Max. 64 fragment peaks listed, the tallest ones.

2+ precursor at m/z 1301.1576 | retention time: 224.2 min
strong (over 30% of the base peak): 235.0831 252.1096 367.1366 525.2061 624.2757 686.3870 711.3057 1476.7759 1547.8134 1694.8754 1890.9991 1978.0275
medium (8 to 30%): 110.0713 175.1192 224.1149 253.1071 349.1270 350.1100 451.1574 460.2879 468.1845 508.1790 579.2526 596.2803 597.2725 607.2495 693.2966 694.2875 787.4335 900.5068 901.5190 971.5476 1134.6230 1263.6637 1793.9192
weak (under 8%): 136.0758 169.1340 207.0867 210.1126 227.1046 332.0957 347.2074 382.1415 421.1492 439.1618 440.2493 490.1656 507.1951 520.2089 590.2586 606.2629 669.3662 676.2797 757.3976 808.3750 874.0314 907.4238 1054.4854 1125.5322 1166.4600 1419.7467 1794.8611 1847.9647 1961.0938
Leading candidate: NHDTGVSPVFAGGVEYAITPEIATR, 99%
Molecular formula: C115H177N31O38; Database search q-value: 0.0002; Residues the ladder does not order: N1-H2, P8-V9, G13-V14, P20-E21, A23-T24
Peak annotations:
ion	m/z
immonium H	110.07
immonium Y	136.08
y1	175.12
a2	224.11
internal PE	227.10
b2-NH3	235.08
b2	252.11
y3	347.21
b3-H2O	349.13
b3-NH3	350.11
b3	367.14
b4-NH3	451.16
y4	460.29
b4	468.18
b5-H2O	507.20
b5-NH3	508.18
b5	525.21
a6	596.28
b6-H2O	606.26
b6-NH3	607.25
b6	624.28
y6-NH3	669.37
y6	686.39
b7-H2O	693.30
b7-NH3	694.29
b7	711.31
y7	787.43
y8	900.51
b9	907.42
y9	971.55
b10	1054.49
b11	1125.53
y10	1134.62
y11	1263.66
y13	1419.75
y14	1476.78
y15	1547.81
y16	1694.88
y18	1891.00
y19	1978.03

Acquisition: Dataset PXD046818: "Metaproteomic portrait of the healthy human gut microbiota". Sample details: organism: human gut metagenome; material: feces; clinical group: healthy. The peptides come from proteins digested with trypsin. Mass spectrometer orbitrap, fragmentation HCD.